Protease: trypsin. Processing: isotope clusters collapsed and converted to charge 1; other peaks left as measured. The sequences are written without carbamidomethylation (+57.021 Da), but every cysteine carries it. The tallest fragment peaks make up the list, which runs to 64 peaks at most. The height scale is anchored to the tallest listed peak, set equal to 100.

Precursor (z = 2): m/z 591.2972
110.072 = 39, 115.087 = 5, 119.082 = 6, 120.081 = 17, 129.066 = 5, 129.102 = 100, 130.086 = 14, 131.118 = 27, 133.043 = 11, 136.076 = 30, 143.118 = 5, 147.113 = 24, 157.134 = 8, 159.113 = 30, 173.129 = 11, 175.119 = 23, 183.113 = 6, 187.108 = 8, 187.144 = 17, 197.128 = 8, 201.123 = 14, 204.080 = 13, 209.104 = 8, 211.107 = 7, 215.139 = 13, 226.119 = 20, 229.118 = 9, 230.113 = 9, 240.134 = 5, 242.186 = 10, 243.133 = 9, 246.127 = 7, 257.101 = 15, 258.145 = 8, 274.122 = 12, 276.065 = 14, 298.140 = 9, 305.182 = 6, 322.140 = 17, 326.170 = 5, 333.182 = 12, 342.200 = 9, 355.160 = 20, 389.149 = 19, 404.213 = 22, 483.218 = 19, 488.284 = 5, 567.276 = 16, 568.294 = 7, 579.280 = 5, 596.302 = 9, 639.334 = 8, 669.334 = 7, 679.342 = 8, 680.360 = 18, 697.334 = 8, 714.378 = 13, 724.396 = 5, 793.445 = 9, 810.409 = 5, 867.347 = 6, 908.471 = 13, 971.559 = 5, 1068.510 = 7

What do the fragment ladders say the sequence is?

The precursor has m/z 591.2972 and charge 2+, which gives a neutral mass of 1180.580 Da.

Reading from the C-terminal end, the y series starts at water plus a proton (19.018):
y1 147.113: +128.095 = K
y 404.213: +257.100 = a gap, perhaps A + W, or C(+57.02) + P, or E + Q
y 567.276: +163.063 = Y
y 680.360: +113.084 = L/I
y 793.445: +113.085 = L/I
y 908.471: +115.026 = D
y 1068.510: +160.039 = C(+57.02)
Delta (MH+ - last y): 113.08 = L/I

Reading the b ions from the N-terminus, with a proton (1.007) as the start:
b2 274.122: +273.115 = a gap, perhaps C(+57.02) + L/I, or S + W
b3 389.149: +115.027 = D

That gives LCDLLY[gap 257.100]K; these steps do not settle the rest. Mass does not tell L from I, so L stands for either.

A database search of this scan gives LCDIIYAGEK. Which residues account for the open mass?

257.100 = AGE (calculated 257.101)
Calculated mass 1180.580 Da; observed 1180.580 Da.

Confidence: 99%
Peak labels:
- y1-H2O, 129.102
- y1-NH3, 130.086
- imm. C(cam), 133.043
- imm. Y, 136.076
- y1, 147.113
- a2, 246.127
- y2-H2O, 258.145
- b2, 274.122
- int. DII, 342.200
- b3, 389.149
- y4, 404.213
- y5, 567.276
- y6, 680.360
- y7, 793.445
- y8, 908.471
- y9, 1068.510